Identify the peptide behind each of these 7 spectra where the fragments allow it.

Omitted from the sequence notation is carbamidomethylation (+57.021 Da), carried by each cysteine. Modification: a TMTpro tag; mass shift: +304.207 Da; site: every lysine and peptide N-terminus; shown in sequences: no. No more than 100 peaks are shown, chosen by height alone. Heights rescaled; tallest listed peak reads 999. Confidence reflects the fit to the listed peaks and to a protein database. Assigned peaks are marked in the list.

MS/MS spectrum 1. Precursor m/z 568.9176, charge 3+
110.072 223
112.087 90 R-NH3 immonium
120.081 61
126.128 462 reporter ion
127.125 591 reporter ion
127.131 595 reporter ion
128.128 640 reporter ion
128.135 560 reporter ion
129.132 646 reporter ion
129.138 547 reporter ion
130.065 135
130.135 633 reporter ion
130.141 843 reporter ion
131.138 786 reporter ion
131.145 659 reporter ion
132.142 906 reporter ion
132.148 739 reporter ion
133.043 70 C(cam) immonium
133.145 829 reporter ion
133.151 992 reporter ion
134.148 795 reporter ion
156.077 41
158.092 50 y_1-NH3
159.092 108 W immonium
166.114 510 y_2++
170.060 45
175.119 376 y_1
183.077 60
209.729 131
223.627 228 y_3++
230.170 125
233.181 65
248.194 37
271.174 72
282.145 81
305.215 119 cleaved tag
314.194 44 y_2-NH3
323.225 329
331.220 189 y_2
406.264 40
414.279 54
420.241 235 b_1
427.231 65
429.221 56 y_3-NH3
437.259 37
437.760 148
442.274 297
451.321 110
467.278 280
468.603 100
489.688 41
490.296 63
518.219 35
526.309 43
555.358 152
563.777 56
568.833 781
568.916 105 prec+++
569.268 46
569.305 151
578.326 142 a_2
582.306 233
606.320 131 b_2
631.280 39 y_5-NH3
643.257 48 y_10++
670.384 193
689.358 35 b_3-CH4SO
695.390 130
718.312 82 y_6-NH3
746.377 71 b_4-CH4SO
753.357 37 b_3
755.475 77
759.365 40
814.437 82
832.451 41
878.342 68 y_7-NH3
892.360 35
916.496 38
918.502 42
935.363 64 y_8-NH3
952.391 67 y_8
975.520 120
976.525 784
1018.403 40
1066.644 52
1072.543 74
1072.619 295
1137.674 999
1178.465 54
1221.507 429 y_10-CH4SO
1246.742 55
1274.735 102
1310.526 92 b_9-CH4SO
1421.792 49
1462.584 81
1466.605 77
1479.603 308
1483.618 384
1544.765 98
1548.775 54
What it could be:
1) DWM[Oxidation]GCSSDDRR - very likely, 95%
Mods: oxidation on M3; Calculated monoisotopic mass: 1703.7316 Da; Explained intensity: 64%; Bonds covered: 6 of 10; Taxon: Python bivittatus; Measured neutral mass: 1703.731 Da

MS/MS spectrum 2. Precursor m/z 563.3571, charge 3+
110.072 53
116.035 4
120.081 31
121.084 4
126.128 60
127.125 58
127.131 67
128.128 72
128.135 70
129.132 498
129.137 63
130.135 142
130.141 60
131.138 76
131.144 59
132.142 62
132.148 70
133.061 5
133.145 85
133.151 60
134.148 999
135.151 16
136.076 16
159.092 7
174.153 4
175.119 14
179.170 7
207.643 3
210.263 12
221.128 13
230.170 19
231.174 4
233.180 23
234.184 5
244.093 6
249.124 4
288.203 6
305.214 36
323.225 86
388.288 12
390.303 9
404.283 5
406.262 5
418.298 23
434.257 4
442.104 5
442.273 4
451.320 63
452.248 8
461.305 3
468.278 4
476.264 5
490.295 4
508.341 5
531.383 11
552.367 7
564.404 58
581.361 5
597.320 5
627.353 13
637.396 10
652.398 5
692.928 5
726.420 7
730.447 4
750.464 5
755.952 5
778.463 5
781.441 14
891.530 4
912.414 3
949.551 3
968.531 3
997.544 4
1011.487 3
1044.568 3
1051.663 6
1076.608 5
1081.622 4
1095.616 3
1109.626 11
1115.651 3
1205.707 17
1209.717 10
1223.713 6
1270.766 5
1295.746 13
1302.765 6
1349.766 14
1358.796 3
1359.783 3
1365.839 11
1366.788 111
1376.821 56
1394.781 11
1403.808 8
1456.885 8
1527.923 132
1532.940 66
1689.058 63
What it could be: no confident match
Measured neutral mass: 1687.049 Da

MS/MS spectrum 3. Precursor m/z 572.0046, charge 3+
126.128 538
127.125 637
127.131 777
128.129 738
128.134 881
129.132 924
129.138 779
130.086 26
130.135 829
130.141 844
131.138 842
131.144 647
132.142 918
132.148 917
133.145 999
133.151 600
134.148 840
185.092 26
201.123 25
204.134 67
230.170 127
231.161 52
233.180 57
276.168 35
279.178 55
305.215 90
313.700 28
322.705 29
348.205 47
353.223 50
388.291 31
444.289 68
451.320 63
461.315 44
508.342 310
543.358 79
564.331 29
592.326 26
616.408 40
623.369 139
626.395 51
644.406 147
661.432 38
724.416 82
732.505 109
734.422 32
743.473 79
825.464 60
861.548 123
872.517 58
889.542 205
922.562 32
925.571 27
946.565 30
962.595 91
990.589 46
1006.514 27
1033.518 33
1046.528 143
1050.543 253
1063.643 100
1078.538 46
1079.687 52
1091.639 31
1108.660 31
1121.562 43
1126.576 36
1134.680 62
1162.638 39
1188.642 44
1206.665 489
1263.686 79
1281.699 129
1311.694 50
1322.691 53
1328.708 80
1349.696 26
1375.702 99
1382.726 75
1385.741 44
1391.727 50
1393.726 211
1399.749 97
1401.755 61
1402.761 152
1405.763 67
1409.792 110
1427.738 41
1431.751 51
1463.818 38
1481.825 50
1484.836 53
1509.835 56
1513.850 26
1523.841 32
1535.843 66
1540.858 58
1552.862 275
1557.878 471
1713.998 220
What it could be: unidentified
Measured neutral mass: 1712.992 Da

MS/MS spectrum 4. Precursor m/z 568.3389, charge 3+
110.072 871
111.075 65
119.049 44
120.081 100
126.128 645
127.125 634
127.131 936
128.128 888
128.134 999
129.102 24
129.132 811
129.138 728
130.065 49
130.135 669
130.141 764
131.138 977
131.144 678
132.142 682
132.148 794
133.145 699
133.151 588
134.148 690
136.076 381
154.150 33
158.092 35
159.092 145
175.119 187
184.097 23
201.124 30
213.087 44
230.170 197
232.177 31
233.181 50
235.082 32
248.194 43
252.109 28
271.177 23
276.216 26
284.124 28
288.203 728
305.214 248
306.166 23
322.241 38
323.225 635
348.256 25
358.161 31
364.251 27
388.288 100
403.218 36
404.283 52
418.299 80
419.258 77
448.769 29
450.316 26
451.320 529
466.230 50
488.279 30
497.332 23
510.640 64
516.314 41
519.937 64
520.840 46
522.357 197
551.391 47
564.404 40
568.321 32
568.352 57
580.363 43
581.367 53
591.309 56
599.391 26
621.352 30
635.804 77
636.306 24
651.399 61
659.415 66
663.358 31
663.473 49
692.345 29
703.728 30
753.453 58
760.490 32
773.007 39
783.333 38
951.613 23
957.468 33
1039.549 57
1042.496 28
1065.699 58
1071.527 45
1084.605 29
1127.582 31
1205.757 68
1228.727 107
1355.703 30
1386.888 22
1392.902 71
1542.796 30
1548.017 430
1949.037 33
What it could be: unknown
Measured neutral mass: 1701.995 Da

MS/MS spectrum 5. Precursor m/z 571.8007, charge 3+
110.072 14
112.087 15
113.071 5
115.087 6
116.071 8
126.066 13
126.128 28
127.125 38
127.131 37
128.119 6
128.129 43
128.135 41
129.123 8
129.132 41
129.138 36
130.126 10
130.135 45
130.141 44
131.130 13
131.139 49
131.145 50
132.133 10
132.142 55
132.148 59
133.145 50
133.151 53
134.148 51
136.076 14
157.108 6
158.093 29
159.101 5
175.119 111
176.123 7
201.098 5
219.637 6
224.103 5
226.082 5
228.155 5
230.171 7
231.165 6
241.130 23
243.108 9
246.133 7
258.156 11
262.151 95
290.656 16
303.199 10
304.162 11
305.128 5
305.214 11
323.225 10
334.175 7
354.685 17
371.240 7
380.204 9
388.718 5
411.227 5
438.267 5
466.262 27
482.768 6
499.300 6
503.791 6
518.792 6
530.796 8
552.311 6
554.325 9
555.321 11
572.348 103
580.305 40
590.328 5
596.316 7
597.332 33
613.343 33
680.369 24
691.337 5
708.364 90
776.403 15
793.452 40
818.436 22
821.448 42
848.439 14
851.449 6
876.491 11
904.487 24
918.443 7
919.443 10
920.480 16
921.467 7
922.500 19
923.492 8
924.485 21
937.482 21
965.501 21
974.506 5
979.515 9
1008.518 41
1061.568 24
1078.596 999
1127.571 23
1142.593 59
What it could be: no confident match
Measured neutral mass: 1712.380 Da

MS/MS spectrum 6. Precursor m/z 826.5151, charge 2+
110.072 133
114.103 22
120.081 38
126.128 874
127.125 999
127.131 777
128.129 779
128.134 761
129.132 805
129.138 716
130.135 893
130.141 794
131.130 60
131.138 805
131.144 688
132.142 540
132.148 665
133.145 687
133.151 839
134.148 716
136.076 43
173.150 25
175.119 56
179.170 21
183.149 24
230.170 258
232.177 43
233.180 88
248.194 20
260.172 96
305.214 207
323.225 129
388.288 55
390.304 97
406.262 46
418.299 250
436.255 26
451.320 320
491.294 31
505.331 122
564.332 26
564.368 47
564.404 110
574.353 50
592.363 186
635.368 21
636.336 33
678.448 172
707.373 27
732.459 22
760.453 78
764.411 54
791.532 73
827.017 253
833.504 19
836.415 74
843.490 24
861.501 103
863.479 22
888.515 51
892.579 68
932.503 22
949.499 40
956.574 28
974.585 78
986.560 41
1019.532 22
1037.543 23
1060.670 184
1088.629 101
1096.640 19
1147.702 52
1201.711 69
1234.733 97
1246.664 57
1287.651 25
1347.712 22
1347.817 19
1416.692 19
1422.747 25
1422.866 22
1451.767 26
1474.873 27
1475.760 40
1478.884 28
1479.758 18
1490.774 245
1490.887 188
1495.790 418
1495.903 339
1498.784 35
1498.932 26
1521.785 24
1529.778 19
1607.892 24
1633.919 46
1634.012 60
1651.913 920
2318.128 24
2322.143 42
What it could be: unidentified
Measured neutral mass: 1651.016 Da

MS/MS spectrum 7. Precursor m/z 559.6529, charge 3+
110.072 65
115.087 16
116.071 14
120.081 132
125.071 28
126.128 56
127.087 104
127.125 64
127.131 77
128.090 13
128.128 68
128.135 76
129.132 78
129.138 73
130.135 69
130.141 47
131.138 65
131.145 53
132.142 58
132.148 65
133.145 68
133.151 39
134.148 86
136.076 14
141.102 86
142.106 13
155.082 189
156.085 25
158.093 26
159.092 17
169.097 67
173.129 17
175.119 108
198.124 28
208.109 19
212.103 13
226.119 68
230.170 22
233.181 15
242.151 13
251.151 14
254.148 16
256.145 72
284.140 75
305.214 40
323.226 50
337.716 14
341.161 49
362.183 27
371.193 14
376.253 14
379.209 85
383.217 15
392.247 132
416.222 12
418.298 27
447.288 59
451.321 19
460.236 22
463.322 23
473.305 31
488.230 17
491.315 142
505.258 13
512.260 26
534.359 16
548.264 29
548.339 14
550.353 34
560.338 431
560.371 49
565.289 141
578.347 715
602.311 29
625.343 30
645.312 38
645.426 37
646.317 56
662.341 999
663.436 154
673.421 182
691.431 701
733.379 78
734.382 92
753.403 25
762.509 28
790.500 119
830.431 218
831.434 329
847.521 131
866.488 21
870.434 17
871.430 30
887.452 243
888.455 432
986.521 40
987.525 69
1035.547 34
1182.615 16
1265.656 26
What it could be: unidentified
Measured neutral mass: 1675.937 Da

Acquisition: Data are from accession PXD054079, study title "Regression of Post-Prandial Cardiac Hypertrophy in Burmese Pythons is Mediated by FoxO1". The sample analysed here came from Python bivittatus. Cleavage enzyme: trypsin. Instrument used: Q Exactive HF-X. Multiply charged fragments may be listed at their singly charged m/z, since the data were charge-deconvoluted.